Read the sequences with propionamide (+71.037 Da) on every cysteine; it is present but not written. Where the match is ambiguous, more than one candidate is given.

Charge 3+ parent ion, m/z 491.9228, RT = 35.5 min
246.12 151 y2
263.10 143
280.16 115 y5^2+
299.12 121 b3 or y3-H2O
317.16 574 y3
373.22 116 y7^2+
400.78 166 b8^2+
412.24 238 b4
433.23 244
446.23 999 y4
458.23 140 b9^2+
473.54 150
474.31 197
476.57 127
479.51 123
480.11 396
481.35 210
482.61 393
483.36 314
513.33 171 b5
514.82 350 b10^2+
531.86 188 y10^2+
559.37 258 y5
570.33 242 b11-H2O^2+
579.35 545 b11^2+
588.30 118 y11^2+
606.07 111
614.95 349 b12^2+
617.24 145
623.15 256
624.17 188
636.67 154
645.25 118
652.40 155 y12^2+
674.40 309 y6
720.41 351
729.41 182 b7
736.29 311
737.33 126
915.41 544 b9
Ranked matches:
1) VAQITSEADLEAAR | 99%
Theoretical neutral mass: 1472.7471 Da | Precursor mass error: -0.3 ppm | Matched intensity: 60% | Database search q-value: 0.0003 | Precursor neutral mass: 1472.747 Da | Order not shown by the fragments: V1-A2, S6-E7, A13-R14

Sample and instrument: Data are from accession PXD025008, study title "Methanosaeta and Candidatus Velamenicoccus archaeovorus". Metaproteomics of a methanogenic limonene-degrading enrichment culture containing Methanosaeta and the Omnitrophica (OP3) epibiont Candidatus Velamenicoccus archaeovorus, to study its predatory metabolism. Two replicate cultures were split by differential centrifugation into three cell fractions (10kS cells, 100S aggregates, 100S cells), each separated by SDS-PAGE into 10 gel slices. Conditions of this sample: run type: fraction series; organism: Methanosaeta and Candidatus Velamenicoccus archaeovorus (enrichment culture); material: cells; medium: methanogenic medium with limonene as carbon source; fraction: gel slice 10. The digestion used trypsin. Fragmentation was carried out by CID, with LTQ Orbitrap Velos as the instrument. Fragment tolerance: 0.5 m/z.